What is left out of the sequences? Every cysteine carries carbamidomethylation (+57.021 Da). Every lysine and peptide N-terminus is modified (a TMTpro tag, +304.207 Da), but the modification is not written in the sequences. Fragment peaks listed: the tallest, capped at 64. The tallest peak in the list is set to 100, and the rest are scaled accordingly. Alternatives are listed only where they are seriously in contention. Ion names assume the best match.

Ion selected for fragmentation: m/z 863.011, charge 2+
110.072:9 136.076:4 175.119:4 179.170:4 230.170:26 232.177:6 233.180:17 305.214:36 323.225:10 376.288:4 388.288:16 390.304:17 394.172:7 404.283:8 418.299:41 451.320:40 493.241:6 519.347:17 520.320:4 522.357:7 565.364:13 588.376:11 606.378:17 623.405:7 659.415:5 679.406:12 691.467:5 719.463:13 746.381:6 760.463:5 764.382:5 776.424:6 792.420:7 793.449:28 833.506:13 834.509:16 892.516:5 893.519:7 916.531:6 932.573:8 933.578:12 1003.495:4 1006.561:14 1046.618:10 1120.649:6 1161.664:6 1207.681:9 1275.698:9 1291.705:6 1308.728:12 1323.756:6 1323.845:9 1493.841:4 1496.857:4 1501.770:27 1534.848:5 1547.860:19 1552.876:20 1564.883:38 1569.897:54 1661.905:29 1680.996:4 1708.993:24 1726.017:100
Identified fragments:
451.320,y1
565.364,y2
679.406,y3
793.449,y4
892.516,y5
1006.561,y6
418.299,b1
519.347,b2
606.378,b3
719.463,b4
833.506,b5
932.573,b6
1046.618,b7
776.424,y4-NH3
390.304,a1
691.467,a4
305.214,intact tag
Peptide: LTSLNVNNNK
Match probability: 99%
Mods: only the fixed ones
Explained intensity: 33%
Bonds covered: 9 of 9
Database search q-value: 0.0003
Species: Python bivittatus

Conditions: The sample under study is from Python bivittatus. Sample details: material: heart ventricle tissue; mixed: pooled feeding timepoints (TMT multiplex). Peptides were generated by digestion with trypsin. Measurements were performed with Q Exactive HF-X as the instrument. These are deconvoluted peaks, so an ion of higher charge, the precursor included, can appear at its 1+ m/z.